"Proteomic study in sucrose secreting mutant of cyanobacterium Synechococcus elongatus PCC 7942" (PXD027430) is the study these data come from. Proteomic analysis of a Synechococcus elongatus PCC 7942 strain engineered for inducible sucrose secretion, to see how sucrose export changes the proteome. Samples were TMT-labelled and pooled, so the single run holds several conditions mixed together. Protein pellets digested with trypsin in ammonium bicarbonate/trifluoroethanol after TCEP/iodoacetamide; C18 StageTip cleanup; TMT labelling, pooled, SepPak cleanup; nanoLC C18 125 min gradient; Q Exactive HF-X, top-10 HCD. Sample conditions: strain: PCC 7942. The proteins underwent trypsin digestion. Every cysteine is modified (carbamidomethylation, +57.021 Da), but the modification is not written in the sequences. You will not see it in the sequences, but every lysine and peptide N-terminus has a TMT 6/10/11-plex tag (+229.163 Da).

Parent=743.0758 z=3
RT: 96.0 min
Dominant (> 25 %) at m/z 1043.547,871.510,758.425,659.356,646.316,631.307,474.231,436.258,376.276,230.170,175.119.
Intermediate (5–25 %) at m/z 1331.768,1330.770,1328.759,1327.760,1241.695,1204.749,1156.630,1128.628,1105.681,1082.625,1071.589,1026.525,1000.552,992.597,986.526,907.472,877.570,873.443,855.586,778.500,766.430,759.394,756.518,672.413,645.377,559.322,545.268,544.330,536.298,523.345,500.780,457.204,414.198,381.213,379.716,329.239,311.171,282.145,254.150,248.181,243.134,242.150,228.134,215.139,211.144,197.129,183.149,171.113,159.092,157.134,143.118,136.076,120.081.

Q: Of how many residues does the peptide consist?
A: Peptide length = 20 residues.

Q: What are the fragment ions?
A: y1+ +R at 175.119, y4+ +PSD at 474.231, y5+ +A at 545.268, y6+ +T at 646.316, y7+ +L at 759.394, y8+ +N at 873.443, y9+ +L at 986.526, y10+ +G at 1043.547, y11+ +L at 1156.630, b1+ +V at 329.239, b4+ +GSA at 544.330, b5+ +D at 659.356, b6+ +V at 758.425, b7+ +L at 871.510, b8+ +E at 1000.552, b9+ +A at 1071.589, b11+ +LG at 1241.695, y4-NH3+ at 457.204, y10-NH3+ at 1026.525, internal-LG-CO at 143.118, internal-LG at 171.113, internal-LT-H2O at 197.129, internal-LT at 215.139, internal-LN at 228.134, internal-ALG at 242.150, internal-LE at 243.134, tag ion at 230.170

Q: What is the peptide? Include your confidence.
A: VGSADVLEALGLNLTAPSDR - 0.99

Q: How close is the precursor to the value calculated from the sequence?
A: The calculated m/z comes out at 743.0759, for an error of -0.1 ppm.

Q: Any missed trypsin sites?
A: No missed sites.

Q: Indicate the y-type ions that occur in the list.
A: y1, y4, y5, y6, y7, y8, y9, y10 and y11.